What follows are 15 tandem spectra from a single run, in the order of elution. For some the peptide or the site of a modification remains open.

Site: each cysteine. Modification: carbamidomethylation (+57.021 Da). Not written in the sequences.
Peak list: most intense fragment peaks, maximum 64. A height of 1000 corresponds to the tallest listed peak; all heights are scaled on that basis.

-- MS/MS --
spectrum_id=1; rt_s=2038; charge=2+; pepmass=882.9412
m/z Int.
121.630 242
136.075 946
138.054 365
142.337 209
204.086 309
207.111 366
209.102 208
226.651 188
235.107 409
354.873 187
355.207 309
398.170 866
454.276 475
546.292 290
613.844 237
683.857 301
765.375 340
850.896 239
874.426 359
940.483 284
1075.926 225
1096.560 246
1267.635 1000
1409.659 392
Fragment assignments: 355.207 y3 +HAK | 454.276 y4 +V | 940.483 y8 | 1096.560 y10 +GV | 1267.635 y12 +GN | 683.857 y13(2+) +V | 235.107 b2 +SF | 398.170 b3 +Y | 1409.659 b13 | 207.111 a2 | 209.102 HA internal | 136.075 Imm-Y
Top candidate: SFYVGNGVKNEDVHAK as its M+1 isotope, highly likely, 90%

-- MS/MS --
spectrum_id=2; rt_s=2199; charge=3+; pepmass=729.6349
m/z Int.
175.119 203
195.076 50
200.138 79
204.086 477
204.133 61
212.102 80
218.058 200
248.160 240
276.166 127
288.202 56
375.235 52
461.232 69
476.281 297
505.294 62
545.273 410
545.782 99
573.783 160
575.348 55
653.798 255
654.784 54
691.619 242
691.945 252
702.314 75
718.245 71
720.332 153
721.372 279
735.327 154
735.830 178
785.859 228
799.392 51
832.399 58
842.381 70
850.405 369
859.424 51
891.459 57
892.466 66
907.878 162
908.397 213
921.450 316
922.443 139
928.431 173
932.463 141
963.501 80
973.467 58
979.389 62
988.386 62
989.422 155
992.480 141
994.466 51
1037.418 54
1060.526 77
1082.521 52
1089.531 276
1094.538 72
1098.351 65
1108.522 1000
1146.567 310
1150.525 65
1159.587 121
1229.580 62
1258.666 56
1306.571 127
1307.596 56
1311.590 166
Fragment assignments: 248.160 y2 +TK | 505.294 y4 +KE | 721.372 y6 +SE | 850.405 y7 +E | 921.450 y8 +A | 461.232 y8(2+) | 992.480 y9 +A | 1089.531 y10 +P | 545.273 y10(2+) | 1146.567 y11 +G | 573.783 y11(2+) | 1306.571 y12 +C | 653.798 y12(2+) | 735.327 y13(2+) +Y | 785.859 y14(2+) +T | 907.878 y16(2+) +DE | 212.102 b2 +NP | 832.399 y7-18 | 979.389 y17-17(2+) | 195.076 b2-17 | 735.830 y13(2+) iso1
Top candidate: NPCDETYCGPAAESEKETK as its M+1 isotope, about even, 40%; else N[Deamidated]PCDETYCGPAAESEKETK, less likely, 25%; else none of these, less likely, 35%

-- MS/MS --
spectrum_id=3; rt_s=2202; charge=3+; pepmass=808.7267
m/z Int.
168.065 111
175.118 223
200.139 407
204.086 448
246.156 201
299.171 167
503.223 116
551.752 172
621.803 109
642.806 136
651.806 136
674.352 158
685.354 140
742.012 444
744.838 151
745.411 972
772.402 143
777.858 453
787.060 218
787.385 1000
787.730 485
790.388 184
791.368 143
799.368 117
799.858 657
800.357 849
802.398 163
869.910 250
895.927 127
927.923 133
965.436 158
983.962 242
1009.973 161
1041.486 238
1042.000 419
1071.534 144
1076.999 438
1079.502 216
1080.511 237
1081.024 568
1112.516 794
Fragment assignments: 175.118 y1 +R | 246.156 y2 +A | 965.436 y8 | 551.752 y9(2+) +H | 651.806 y11(2+) +TV | 777.858 y13(2+) +HD | 869.910 y15(2+) +AI | 983.962 y17(2+) +LD | 1041.486 y18(2+) +D | 1076.999 y19(2+) +A | 1112.516 y20(2+) +A | 742.012 y20(3+) | 200.139 b2 +AK | 685.354 b7 | 642.806 y11-18(2+) | 1080.511 b20-18(2+) | 787.060 precursor-64(3+) | 802.398 precursor-18(3+)
Top candidate: AKAADLDAIHDTVHEM[Oxidation]AKDEAR as its M+1 isotope, almost certain, 99%

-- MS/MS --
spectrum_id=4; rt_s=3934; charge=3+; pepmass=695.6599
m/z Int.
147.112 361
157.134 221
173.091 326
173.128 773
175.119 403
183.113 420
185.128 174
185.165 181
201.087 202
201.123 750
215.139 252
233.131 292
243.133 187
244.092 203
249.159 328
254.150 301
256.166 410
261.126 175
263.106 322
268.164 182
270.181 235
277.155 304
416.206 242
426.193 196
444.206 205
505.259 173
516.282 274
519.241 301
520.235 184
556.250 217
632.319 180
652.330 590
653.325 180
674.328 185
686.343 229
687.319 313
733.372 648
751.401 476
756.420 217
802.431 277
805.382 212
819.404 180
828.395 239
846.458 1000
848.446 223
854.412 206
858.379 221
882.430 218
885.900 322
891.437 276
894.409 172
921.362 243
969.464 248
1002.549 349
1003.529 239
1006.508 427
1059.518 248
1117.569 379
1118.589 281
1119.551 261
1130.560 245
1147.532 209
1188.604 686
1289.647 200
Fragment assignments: 147.112 y1 +K | 674.328 y6 | 894.409 y8 +GY | 858.379 y15(2+) | 256.166 b3 +VGV | 556.250 y5-17
Top candidate: VGVIYIGDEN[Deamidated]EGYTAAHM[Oxidation]K as its M+1 isotope, less likely, 35%; else none of these, more likely than not, 65%

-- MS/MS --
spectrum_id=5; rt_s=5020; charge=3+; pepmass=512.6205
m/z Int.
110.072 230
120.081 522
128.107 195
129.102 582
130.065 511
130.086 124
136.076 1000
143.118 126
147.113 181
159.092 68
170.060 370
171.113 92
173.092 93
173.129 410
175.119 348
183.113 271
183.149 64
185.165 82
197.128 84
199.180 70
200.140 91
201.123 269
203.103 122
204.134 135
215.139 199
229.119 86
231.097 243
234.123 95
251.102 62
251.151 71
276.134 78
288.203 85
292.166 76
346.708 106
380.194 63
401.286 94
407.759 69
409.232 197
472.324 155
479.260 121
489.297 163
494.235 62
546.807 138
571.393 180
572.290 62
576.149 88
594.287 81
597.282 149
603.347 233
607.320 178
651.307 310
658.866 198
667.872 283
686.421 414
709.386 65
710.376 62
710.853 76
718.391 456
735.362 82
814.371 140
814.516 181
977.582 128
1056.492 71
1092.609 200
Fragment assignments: 175.119 y1 +R | 288.203 y2 +L | 401.286 y3 +L | 472.324 y4 +A | 571.393 y5 +V | 686.421 y6 +D | 814.516 y7 +K | 407.759 y7(2+) | 977.582 y8 +Y | 489.297 y8(2+) | 1092.609 y9 +D | 546.807 y9(2+) | 603.347 y10(2+) +I | 667.872 y11(2+) +E | 718.391 y12(2+) +T | 201.123 b2 +VT | 658.866 y11-18(2+) | 709.386 y12-18(2+) | 183.113 b2-18 | 173.129 a2 | 143.118 VA-28 internal | 171.113 VA internal | 203.103 TE-28 internal | 229.119 ID internal | 231.097 TE internal | 292.166 YK internal | 136.076 Imm-Y
Top candidate: VTEIDYKDVALLR as its M+1 isotope, almost certain, 99%

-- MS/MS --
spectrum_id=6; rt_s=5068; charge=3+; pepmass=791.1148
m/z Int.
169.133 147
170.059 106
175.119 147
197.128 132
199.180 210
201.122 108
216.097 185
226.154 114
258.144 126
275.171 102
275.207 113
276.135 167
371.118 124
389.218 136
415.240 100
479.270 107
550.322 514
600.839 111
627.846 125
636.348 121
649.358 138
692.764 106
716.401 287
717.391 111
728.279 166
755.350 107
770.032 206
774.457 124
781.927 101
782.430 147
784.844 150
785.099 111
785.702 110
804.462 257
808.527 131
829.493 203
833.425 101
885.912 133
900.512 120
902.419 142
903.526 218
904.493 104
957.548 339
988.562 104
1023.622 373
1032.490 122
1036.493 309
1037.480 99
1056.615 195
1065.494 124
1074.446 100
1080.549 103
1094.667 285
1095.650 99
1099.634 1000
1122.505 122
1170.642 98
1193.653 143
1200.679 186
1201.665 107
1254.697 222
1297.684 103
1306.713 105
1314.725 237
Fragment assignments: 275.207 y2 +KK | 774.457 y7 | 903.526 y8 +E | 1099.634 y10 +PV | 550.322 y10(2+) | 1200.679 y11 +T | 600.839 y11(2+) | 1314.725 y12 +N | 276.135 b2 +M[Oxidation]K | 389.218 b3 +L | 716.401 b6 +VEV | 829.493 b7 +I | 415.240 b7(2+) | 900.512 b8 +A | 957.548 b9 +G | 479.270 b9(2+) | 1056.615 b10 +V | 1170.642 b11 +N | 636.348 b12(2+) +T | 1297.684 y12-17 | 649.358 y12-17(2+) | 1254.697 b12-17 | 627.846 b12-17(2+) | 785.099 precursor-17(3+) | 169.133 PV-28 internal | 197.128 PV internal | 201.122 TV internal | 216.097 NT internal
Top candidate: M[Oxidation]KLVEVIAGVNTPVETVDAIKK as its M+1 isotope, almost certain, 99%

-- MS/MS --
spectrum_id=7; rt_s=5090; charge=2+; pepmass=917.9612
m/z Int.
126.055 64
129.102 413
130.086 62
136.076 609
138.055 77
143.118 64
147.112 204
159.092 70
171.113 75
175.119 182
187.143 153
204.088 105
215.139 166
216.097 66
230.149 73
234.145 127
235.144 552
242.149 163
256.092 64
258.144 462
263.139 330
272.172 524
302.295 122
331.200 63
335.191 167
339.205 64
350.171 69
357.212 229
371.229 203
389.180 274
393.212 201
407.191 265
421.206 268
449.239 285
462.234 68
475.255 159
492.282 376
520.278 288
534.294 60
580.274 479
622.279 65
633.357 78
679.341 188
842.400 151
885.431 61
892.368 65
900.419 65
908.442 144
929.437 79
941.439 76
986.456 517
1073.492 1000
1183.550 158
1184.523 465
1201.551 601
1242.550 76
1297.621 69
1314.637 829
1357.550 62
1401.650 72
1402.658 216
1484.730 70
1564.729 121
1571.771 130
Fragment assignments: 147.112 y1 +K | 234.145 y2 +S | 335.191 y3 +T | 449.239 y4 +N | 580.274 y5 +M | 679.341 y6 +V | 842.400 y7 +Y | 929.437 y8 +S | 986.456 y9 +G | 1073.492 y10 +S | 1201.551 y11 +Q | 1314.637 y12 +L | 1484.730 y14 +GI | 1571.771 y15 +S | 263.139 b2 +VY | 350.171 b3 +S | 407.191 b4 +G | 520.278 b5 +I | 633.357 b6 +L | 129.102 y1-18 | 130.086 y1-17 | 1183.550 y11-18 | 1184.523 y11-17 | 1297.621 y12-17 | 389.180 b4-18 | 235.144 a2 | 492.282 a5 | 908.442 precursor-18(2+) | 143.118 GI-28 internal | 171.113 GI internal | 216.097 QS internal | 242.149 LQ internal | 258.144 SGI internal | 371.229 SGIL internal | 421.206 YSGI internal | 136.076 Imm-Y
Top candidate: VYSGILQSGSYVMNTSK as its M+1 isotope, almost certain, 99%

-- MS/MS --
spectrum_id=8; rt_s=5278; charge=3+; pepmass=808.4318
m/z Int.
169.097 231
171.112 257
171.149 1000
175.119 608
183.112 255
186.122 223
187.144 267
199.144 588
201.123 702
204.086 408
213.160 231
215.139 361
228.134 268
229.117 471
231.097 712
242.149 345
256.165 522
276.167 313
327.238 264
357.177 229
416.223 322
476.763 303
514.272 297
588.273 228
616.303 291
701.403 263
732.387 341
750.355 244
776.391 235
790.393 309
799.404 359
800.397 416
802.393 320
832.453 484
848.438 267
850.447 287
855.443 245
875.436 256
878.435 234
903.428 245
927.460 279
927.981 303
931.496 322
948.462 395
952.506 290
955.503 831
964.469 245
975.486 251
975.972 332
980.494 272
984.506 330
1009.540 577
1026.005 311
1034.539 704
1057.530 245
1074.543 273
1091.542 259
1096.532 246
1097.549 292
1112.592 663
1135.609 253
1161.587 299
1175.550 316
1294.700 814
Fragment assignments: 175.119 y1 +R | 276.167 y2 +T | 832.453 y7 | 229.117 b2 +VE | 357.177 b4 +AG | 1009.540 b19(2+) | 850.447 y15-17(2+) | 201.123 a2
Top candidate: VEAGVLHVSEEVEIVGIKEETR as its M+1 isotope, more likely than not, 70%; else none of these, less likely, 30%

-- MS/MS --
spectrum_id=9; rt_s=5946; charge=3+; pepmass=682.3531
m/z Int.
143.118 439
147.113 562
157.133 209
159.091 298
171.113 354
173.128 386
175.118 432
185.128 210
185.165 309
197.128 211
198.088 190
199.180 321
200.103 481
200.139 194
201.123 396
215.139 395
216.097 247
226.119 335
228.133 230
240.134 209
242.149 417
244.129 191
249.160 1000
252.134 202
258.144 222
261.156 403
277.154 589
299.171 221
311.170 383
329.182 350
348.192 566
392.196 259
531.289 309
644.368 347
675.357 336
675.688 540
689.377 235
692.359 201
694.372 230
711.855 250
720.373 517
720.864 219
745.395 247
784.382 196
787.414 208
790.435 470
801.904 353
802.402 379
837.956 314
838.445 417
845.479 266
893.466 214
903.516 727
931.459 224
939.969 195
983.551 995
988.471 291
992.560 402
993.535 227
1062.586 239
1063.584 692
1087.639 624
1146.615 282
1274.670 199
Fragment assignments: 147.113 y1 +K | 261.156 y2 +N | 392.196 y3 +M | 720.373 y13(2+) | 801.904 y14(2+) +Y | 216.097 b2 +QS | 329.182 b3 +L | 720.864 b13(2+) | 244.129 y2-17 | 198.088 b2-18 | 311.170 b3-18 | 711.855 b13-18(2+) | 802.402 y14(2+) iso1
Top candidate: QSLIYGIGDQHLDIVMNK as its M+1 isotope, more likely than not, 70%; else QSLIYGIGDQ[Deamidated]HLDIVMNK, less likely, 20%

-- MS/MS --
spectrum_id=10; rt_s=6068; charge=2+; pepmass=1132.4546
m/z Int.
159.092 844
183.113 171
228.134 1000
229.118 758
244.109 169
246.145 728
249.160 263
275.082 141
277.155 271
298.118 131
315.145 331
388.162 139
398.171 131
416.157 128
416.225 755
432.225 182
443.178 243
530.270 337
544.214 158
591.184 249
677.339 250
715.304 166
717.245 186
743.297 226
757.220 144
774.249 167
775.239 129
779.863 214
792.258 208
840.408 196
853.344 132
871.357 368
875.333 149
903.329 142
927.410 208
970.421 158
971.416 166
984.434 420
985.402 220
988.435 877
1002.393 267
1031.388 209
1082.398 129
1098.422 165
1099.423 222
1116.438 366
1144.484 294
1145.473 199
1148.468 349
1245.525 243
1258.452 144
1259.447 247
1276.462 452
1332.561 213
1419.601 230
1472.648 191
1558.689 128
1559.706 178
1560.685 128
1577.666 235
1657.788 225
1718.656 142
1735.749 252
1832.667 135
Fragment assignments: 246.145 y2 +QV | 432.225 y3 +W | 988.435 y9 | 1148.468 y10 +C | 1472.648 y13 +PLN | 591.184 b6 | 792.258 b9 +SGG | 1002.393 b11 +PL | 1116.438 b12 +N | 1276.462 b13 +C | 1832.667 b19 | 228.134 y2-18 | 229.118 y2-17 | 970.421 y9-18 | 971.416 y9-17 | 774.249 b9-18 | 775.239 b9-17 | 1098.422 b12-18 | 1258.452 b13-18 | 1259.447 b13-17 | 244.109 GW internal | 275.082 CN internal | 315.145 WQ internal | 388.162 LNC internal | 416.157 DGGW internal | 443.178 PTED internal | 159.092 Imm-W | 1099.423 b12-18 iso1
Top candidate: SGCNGDSGGPLNCPTEDGGWQV, highly likely, 90%

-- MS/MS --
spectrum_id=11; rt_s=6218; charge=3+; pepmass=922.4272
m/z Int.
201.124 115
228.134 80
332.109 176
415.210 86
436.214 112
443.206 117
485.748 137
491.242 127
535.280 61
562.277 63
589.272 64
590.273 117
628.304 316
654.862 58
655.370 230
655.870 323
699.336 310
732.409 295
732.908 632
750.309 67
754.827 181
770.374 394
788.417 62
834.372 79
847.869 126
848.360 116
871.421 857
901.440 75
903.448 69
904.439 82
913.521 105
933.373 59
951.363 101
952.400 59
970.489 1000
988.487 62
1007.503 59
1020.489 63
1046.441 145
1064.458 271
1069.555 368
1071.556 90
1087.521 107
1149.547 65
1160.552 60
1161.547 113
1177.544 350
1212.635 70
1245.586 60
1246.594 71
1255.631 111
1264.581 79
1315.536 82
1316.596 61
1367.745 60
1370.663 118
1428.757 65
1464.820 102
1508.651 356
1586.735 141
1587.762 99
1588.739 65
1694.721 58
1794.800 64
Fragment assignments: 491.242 y4 | 628.304 y5 +H | 699.336 y6 +A | 770.374 y7 +A | 871.421 y8 +T | 436.214 y8(2+) | 970.489 y9 +V | 485.748 y9(2+) | 1069.555 y10 +V | 535.280 y10(2+) | 1255.631 y11 +W | 1370.663 y12 +D | 1586.735 y14 +SE | 1007.503 y19(2+) | 1087.521 y20(2+) +C | 443.206 b4 | 590.273 b5 +F | 750.309 b6 +C | 951.363 b9 +GGS | 1064.458 b10 +L | 1177.544 b11 +I | 589.272 b11(2+) | 1264.581 b12 +S | 1508.651 b14 +ED | 754.827 b14(2+) | 1694.721 b15 +W | 847.869 b15(2+) | 933.373 b9-18 | 1046.441 b10-18 | 415.210 a4 | 562.277 a5 | 1149.547 a11 | 201.124 SL internal | 332.109 SED internal
Top candidate: TGFHFCGGSLISEDWVVTAAHCGVR as its M+2 isotope, almost certain, 99%

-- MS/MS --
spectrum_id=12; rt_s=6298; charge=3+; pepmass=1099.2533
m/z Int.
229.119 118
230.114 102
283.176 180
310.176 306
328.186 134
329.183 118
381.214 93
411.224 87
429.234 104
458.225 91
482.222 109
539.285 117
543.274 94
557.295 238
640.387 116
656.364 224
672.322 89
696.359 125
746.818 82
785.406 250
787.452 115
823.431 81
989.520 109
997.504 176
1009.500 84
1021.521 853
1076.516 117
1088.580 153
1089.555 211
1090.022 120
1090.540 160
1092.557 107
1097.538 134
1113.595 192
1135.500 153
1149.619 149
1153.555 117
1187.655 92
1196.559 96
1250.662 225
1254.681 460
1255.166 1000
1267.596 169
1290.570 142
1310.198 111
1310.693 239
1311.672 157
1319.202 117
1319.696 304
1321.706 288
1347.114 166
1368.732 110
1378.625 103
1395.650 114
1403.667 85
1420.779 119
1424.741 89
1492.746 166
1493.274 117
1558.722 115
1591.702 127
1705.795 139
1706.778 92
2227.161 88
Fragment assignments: 310.176 y2 +YK | 482.222 y4 +GD | 696.359 y6 +TL | 1021.521 y9 +PEV | 1149.619 y10 +K | 1250.662 y11 +T | 1321.706 y12 +A | 1420.779 y13 +V | 1113.595 y20(2+) | 1254.681 y23(2+) +PGK | 1319.202 y24(2+) +E | 1368.732 y25(2+) +V | 229.119 b2 +ID | 328.186 b3 +V | 429.234 b4 +T | 557.295 b5 +Q | 656.364 b6 +V | 785.406 b7 +E | 1310.198 y24-18(2+) | 1310.693 y24-17(2+) | 411.224 b4-18 | 539.285 b5-18 | 230.114 TQ internal | 283.176 PGK internal | 329.183 VTQ internal | 458.225 TQVE internal | 640.387 PGKPFI internal | 1319.696 y24(2+) iso1
Top candidate: IDVTQVEPGKPFIFTAEVATKPEVTLGDYK as its M+3 isotope, almost certain, 99%

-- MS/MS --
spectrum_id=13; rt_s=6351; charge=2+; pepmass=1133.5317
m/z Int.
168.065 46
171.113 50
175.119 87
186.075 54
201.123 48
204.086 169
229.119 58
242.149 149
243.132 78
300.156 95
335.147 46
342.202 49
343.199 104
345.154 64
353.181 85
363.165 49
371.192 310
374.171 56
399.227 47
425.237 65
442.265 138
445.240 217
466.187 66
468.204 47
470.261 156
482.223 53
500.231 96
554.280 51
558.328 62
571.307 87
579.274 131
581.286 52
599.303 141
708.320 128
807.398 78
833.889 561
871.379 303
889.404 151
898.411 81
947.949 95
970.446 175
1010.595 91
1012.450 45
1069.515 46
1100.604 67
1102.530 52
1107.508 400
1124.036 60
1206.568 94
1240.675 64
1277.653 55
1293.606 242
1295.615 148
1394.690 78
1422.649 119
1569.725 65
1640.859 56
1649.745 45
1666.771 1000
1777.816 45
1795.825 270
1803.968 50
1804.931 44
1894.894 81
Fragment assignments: 175.119 y1 +R | 335.147 y2 +C | 466.187 y3 +M | 579.274 y4 +L | 708.320 y5 +E | 871.379 y6 +Y | 970.446 y7 +V | 1107.508 y8 +H | 1206.568 y9 +V | 1293.606 y10 +S | 1422.649 y11 +E | 1569.725 y12 +F | 1666.771 y13 +P | 833.889 y13(2+) | 1795.825 y14 +E | 898.411 y14(2+) | 1894.894 y15 +V | 947.949 y15(2+) | 242.149 b3 +AGL | 371.192 b4 +E | 470.261 b5 +V | 599.303 b6 +E | 1295.615 b12 | 1394.690 b13 +V | 1649.745 y13-17 | 1777.816 y14-18 | 889.404 y14-18(2+) | 353.181 b4-18 | 581.286 b6-18 | 343.199 a4 | 442.265 a5 | 571.307 a6 | 1124.036 precursor-18(2+) | 171.113 GL internal | 201.123 EV-28 internal | 229.119 EV internal | 243.132 LE internal | 300.156 GLE internal | 342.202 LEV internal | 374.171 EPF internal | 399.227 GLEV internal
Top candidate: AGLEVEPFESVHVYELMCR as its M+1 isotope, highly likely, 90%

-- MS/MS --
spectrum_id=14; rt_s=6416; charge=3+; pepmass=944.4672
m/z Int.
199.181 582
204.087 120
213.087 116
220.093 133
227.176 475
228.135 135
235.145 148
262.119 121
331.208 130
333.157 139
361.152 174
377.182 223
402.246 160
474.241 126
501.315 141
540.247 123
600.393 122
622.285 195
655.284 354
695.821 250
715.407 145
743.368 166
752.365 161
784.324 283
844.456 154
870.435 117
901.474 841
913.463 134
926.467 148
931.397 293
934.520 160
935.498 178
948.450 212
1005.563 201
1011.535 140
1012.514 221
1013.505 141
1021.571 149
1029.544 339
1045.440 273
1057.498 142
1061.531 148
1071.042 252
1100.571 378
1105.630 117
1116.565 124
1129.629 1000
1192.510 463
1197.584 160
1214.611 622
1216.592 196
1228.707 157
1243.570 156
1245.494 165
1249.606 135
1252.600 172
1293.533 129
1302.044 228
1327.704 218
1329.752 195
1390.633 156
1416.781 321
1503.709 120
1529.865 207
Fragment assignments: 331.208 y3 +GVR | 402.246 y4 +A | 501.315 y5 +V | 600.393 y6 +V | 715.407 y7 +D | 844.456 y8 +E | 901.474 y9 +G | 1029.544 y10 +Q | 1100.571 y11 +A | 1214.611 y12 +N | 1327.704 y13 +I | 213.087 b2 +DP | 926.467 b9 | 1057.498 b10 +M | 1243.570 b12 +GE | 622.285 b12(2+) | 1390.633 b13 +F | 695.821 b13(2+) | 1503.709 b14 +L | 752.365 b14(2+) | 1011.535 y10-18 | 1012.514 y10-17 | 1197.584 y12-17 | 743.368 b14-18(2+) | 228.135 VAG internal
Top candidate: DPATGENKLMGEFLINAQGEDVVAGVR as its M+1 isotope, highly likely, 90%

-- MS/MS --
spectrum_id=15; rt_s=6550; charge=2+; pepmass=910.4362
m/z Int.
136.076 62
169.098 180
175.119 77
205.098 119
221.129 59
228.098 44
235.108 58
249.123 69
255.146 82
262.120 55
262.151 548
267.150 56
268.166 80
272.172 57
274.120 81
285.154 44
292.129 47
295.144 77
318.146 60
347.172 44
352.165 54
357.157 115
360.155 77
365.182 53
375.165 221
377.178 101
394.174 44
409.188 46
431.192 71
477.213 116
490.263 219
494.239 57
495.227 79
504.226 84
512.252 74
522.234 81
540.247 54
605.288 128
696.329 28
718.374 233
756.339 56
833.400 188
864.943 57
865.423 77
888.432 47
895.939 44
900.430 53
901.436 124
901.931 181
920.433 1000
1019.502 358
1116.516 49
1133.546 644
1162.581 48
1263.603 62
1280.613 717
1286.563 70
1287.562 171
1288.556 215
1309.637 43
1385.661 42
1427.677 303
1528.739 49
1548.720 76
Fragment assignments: 175.119 y1 +R | 262.151 y2 +S | 377.178 y3 +D | 490.263 y4 +L | 605.288 y5 +D | 718.374 y6 +L | 833.400 y7 +D | 920.433 y8 +S | 1019.502 y9 +V | 1133.546 y10 +N | 1280.613 y11 +F | 1427.677 y12 +F | 1528.739 y13 +T | 205.098 b2 +FG | 292.129 b3 +S | 540.247 b5 +TF | 900.430 b8 +FNV | 360.155 y3-17 | 1116.516 y10-17 | 274.120 b3-18 | 375.165 b4-18 | 522.234 b5-18 | 512.252 a5 | 221.129 TF-28 internal | 249.123 TF internal | 262.120 FN internal | 267.150 FF-28 internal | 295.144 FF internal | 409.188 FFN internal
Top candidate: FGSTFFNVSDLDLDSR, highly likely, 90%

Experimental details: Enzyme: trypsin.